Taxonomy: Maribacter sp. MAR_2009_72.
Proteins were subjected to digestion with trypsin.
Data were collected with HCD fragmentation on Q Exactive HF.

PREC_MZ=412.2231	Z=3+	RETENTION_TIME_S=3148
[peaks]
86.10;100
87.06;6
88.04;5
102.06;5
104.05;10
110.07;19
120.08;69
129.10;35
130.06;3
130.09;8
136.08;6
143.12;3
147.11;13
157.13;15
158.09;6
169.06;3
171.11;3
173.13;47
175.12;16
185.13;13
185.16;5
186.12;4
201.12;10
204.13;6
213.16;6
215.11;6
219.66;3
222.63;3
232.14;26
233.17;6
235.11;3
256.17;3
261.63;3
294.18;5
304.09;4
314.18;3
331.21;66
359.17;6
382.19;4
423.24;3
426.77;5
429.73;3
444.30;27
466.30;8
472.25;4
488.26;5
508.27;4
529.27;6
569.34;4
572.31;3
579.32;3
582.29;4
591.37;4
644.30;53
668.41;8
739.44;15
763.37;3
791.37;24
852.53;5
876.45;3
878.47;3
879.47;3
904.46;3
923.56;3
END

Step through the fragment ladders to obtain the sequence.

The precursor is at m/z 412.2231, its charge is 3+, and its neutral mass is 1233.647 Da.

y ladder (C-terminus first), start = water + proton (19.018):
y1 175.12: +156.10 = R
y2 232.14: +57.02 = G
y3 331.21: +99.07 = V
y4 444.30: +113.09 = L/I
y5 591.37: +147.07 = F
Between the last y ion and the whole peptide (MH+): 643.28 = residues left unassigned

With a proton (1.007) as the starting point, the b ladder from the N-terminus reads:
b 359.17: +358.16 = residues left unassigned
b 472.25: +113.08 = L/I
b 529.27: +57.02 = G
b 644.30: +115.03 = D
b 791.37: +147.07 = F
b 904.46: +113.09 = L/I
MH+ minus water minus the last b ion: 312.18 = possibly R + R

Partial sequence: {358.16}LGDFLVGR. Each L may be isoleucine.

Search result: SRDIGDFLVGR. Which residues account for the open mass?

Gap 358.16 -> SRD (358.160)
Whole peptide: calculated 1233.647 Da, measured 1233.647.

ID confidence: 99%
What each peak is:
y1+ 175.12
y2+ 232.14
y3+ 331.21
y4+ 444.30
y5+ 591.37
b3+ 359.17
b4+ 472.25
b5+ 529.27
b6+ 644.30
b7+ 791.37
b8+ 904.46
y1-NH3+ 158.09
y2-NH3+ 215.11
a7+ 763.37
a8+ 876.45
int IG-CO 143.12
int IG 171.11
int LV-CO 185.16
int LV 213.16
imm(L/I) 86.10
imm(D) 88.04
imm(F) 120.08
Probably mixed in: SLIALAVSHVVK, charge 3, m/z 412.93; its peaks: y1+ 147.11, b2+ 201.12, y5+ 569.34, y6+ 668.41, y7+ 739.44, y8+ 852.53, y9+ 923.56